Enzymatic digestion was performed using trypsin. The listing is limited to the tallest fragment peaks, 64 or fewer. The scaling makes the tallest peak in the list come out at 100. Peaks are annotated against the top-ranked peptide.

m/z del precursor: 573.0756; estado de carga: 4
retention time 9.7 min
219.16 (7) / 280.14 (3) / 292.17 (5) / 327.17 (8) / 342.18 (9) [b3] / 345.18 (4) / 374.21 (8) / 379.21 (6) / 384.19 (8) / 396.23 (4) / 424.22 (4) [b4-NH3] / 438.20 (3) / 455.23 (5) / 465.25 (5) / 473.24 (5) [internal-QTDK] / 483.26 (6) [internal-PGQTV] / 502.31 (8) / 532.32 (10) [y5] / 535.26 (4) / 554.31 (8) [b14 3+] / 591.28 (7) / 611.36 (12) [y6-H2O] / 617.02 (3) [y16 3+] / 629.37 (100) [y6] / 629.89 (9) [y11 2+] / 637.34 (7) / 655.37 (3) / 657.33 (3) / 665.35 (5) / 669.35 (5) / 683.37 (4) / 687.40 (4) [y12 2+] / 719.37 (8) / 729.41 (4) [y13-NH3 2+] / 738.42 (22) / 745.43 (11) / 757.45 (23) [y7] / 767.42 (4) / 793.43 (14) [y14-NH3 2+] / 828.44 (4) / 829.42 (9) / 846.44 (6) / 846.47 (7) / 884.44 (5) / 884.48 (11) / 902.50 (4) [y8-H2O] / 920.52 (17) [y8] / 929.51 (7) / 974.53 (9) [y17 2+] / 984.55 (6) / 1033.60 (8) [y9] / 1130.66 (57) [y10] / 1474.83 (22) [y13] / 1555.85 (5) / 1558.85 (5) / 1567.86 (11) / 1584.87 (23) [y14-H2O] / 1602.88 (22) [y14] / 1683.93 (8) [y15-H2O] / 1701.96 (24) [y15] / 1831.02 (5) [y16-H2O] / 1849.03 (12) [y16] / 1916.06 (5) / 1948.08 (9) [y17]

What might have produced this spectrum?
NNLVFVQTDKPIYKPGQTVK (prob. 99%)

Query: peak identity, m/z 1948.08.
At m/z 1948.08: y17, corresponding to the last 17 residues (VFVQTDKPIYKPGQTVK), charge 1+.

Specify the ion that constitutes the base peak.
Identity of m/z 629.37: y6 - the last 6 residues (PGQTVK), charge 1+.

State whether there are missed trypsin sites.
No missed cleavages.